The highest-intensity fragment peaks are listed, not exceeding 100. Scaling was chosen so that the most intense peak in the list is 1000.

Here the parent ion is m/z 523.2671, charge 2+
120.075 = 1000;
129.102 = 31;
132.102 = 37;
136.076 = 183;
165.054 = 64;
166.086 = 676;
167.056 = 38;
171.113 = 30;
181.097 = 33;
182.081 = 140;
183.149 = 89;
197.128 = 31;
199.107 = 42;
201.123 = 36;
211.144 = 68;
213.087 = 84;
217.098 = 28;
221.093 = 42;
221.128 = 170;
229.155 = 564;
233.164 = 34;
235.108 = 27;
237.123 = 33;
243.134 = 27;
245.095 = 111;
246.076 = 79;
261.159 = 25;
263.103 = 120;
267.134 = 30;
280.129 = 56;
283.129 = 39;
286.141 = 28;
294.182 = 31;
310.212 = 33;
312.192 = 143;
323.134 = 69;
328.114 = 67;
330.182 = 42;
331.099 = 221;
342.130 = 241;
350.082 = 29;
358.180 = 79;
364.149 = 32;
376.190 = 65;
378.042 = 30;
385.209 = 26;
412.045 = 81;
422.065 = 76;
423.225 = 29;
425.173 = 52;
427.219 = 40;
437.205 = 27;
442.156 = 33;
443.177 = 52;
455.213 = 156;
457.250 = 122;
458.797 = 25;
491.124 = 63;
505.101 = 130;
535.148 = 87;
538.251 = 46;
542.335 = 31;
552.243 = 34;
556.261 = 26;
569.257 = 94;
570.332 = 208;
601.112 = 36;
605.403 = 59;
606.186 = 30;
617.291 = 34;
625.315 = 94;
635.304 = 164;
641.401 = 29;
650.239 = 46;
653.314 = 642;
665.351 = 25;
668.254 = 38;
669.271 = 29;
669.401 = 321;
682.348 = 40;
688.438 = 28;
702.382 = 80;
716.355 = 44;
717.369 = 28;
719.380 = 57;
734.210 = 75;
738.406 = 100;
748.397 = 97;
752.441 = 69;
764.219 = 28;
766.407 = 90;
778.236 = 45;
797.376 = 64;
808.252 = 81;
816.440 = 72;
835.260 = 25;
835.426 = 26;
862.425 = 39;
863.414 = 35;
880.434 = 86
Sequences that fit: {"TPLPDELNF": 0.98}
Calculated monoisotopic mass: 1044.5128 Da
Bond coverage: 5 of 8
Source protein: Endoribonuclease Dicer (DICER1, Q9UPY3)
Residues: 779-787
Stretches of unproven order: T1-P2, P4-E6
Assignments: 166.086 -> y1, 171.113 -> a2, 181.097 -> b2-H2O, 199.107 -> b2, 263.103 -> y2-NH3, 280.129 -> y2, 294.182 -> b3-H2O, 312.192 -> b3, 342.130 -> internal PDE, 376.190 -> y3-NH3, 423.225 -> internal PLPD, 455.213 -> internal LPDE, 569.257 -> internal PDELN, 625.315 -> a6, 635.304 -> b6-H2O, 653.314 -> b6, 665.351 -> internal PLPDEL, 862.425 -> b8-H2O, 863.414 -> b8-NH3, 880.434 -> b8

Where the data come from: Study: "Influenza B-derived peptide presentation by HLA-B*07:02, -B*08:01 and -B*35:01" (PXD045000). This one is from Homo sapiens. Sample conditions: strain: C1R.B*35:01; material: B-lymphoblastoid cells; genotype: transfected with HLA-B*35:01; treatment: uninfected; extract: HLA class I peptides immunopurified with W6/32 antibody; fraction: pool 5. The peptides were not produced by a protease digestion step. The measurements were made on Q Exactive.